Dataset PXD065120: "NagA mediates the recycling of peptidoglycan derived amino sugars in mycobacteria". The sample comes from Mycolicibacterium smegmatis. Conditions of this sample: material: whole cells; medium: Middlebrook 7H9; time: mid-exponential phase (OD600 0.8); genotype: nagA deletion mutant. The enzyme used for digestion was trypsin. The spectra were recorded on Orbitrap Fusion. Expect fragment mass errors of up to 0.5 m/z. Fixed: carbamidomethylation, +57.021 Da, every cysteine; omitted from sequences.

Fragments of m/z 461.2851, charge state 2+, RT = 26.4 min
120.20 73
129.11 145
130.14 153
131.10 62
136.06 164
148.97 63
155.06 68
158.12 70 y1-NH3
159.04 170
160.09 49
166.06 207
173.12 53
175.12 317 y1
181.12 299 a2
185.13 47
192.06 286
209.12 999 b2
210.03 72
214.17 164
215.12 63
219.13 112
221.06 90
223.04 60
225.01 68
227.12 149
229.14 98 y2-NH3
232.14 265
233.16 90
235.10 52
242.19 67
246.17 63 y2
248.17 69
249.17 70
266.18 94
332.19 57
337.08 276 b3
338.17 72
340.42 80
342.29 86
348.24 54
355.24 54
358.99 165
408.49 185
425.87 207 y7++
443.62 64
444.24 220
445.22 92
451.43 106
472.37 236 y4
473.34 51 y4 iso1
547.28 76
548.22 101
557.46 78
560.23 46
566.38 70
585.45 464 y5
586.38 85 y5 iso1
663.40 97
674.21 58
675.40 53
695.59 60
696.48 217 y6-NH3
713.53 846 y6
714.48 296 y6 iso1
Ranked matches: {"AHQILLAR": "99%"}
Molecular formula: C41H72N14O10
Monoisotopic mass: 920.5556 Da
Precursor error: +0.1 ppm
Matched intensity: 48%
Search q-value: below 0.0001
Source protein: Transcriptional regulator, MarR family protein (MSMEG_1492, A0QSI6)
Residues: 45-52
Order not fixed by the main ion series: none